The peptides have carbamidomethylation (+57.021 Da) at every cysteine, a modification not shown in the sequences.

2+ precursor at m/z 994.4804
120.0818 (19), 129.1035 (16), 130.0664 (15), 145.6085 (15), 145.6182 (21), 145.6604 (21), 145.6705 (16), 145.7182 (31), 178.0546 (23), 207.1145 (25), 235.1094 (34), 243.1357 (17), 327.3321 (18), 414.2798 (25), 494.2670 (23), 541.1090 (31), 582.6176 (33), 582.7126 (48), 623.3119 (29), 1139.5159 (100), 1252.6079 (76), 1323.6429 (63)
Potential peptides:
- SFIETSALDSTNVEEAFK - good, 90%
Chemical formula: C87H134N20O33 | Monoisotopic mass: 1986.9422 Da | Explained intensity: 58% | Backbone bonds with an ion: 6 of 17 | Order not fixed by the main ion series: S1-F2, I3-S6, D9-V13, E15-K18
Fragment assignments:
120.0818 (19) (imm F), 129.1035 (16) (y1-H2O+), 130.0664 (15) (?), 145.6085 (15) (?), 145.6182 (21) (?), 145.6604 (21) (?), 145.6705 (16) (?), 145.7182 (31) (?), 178.0546 (23) (?), 207.1145 (25) (a2+), 235.1094 (34) (b2+), 243.1357 (17) (int. IE), 327.3321 (18) (?), 414.2798 (25) (?), 494.2670 (23) (y4+), 541.1090 (31) (?), 582.6176 (33) (?), 582.7126 (48) (?), 623.3119 (29) (y5+), 1139.5159 (100) (y10+), 1252.6079 (76) (y11+), 1323.6429 (63) (y12+)

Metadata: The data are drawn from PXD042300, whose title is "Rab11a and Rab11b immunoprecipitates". Origin (species): Homo sapiens. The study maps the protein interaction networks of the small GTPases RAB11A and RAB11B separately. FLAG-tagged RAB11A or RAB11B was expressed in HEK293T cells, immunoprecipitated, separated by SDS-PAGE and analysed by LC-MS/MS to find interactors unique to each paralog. The sample: strain: HEK293T; material: cell lysate immunoprecipitate; genotype: transient overexpression of 3xFLAG-RAB11B; treatment: pull-down bait: FLAG-RAB11B; extract: anti-FLAG M2 immunoprecipitate, SDS-PAGE in-gel trypsin digest. The protease used was trypsin. The instrument in this experiment was Q Exactive HF; ions were fragmented by HCD.